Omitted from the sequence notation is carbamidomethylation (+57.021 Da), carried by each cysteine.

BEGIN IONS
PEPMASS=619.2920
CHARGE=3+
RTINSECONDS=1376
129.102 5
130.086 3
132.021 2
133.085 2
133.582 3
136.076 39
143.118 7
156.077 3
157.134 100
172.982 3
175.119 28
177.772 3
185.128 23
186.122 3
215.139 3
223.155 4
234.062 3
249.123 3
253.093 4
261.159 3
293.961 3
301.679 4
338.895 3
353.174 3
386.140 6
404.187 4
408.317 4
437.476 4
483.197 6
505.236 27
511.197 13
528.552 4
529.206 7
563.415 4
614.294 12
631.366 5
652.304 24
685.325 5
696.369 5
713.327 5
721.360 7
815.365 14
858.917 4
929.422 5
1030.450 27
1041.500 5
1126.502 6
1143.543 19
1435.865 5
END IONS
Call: AIEFDHLTNYFTNDR (confidence 50%); ALEFDHLTNYFTNDR (confidence 50%)
The I/L forms fit the peaks equally well.
Precursor neutral mass: 1854.854 Da
Annotated peaks (top candidate): a2 157.134, immonium Y 136.076, y1 175.119, y8 1030.450, y4 505.236, y5 652.304, b2 185.128, y9 1143.543, y6 815.365, internal EFDH 529.206, y9-NH3 1126.502, a6 685.325, b9 1041.500, b6 713.327, y3 404.187, internal DH 253.093, internal FT 249.123, internal LT 215.139

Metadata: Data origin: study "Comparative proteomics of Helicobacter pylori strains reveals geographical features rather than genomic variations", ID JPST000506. Sample details: organism: Helicobacter pylori. The sample was digested using trypsin.